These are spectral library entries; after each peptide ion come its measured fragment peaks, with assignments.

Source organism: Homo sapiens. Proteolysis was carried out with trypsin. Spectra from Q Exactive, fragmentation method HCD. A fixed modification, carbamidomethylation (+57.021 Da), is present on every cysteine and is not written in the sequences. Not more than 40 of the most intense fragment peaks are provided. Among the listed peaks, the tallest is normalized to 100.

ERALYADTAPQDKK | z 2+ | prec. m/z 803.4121
110.071 33
129.102 30 y(1)-H2O
130.086 6 y(1)-NH3
147.112 14 y(1)
218.150 14
226.118 17 int(PQ)
244.129 9 int(DK)
257.196 6 y(2)-H2O
261.156 12
275.207 33 y(2)
284.123 10
341.144 13 int(PQD)
390.234 7 y(3)
430.187 10
430.229 36
448.196 40
469.239 20 int(PQDK)
559.356 7
615.345 29 y(5)
647.839 10
738.893 12 y(13)++
739.363 15
767.354 8
784.384 7
785.363 100
787.428 17 y(7)
793.897 5
794.406 46 precursor-H2O++
819.397 36 b(7)
902.449 7 y(8)
920.447 11 b(8)
963.484 18 a(9)
973.481 10 y(9)
991.480 62 b(9)
1139.603 6
1140.588 7
1157.612 39
1216.589 19 b(11)
1331.620 55 b(12)
1459.707 8 b(13)
Estimated confidence: 0.98

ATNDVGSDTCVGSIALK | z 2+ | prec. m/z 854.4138
129.102 3 y(1)-H2O
134.174 4
145.097 5 a(2)
147.113 6 y(1)
173.092 10 b(2)
230.077 14 int(ND)
246.156 3
260.196 5 y(2)
269.124 4 b(3)-H2O
287.134 3 b(3)
329.145 7 int(NDV)
331.124 9 int(TND)
331.233 10 y(3)
384.150 7 b(4)-H2O
385.133 3 b(4)-NH3
402.161 34 b(4)
413.165 3
438.197 3
444.317 4 y(4)
455.223 3
456.207 9
466.192 3
473.234 11 a(5)
483.218 5 b(5)-H2O
484.201 4 b(5)-NH3
501.229 6 b(5)
531.349 4 y(5)
588.370 18 y(6)
687.438 6 y(7)
847.467 8 y(8)
848.396 3
859.357 3
930.394 3
948.514 15 y(9)
1063.542 13 y(10)
1150.573 18 y(11)
1189.585 8 y(12)-H2O
1207.595 100 y(12)
1306.665 16 y(13)
1421.691 7 y(14)
Estimated confidence: 0.99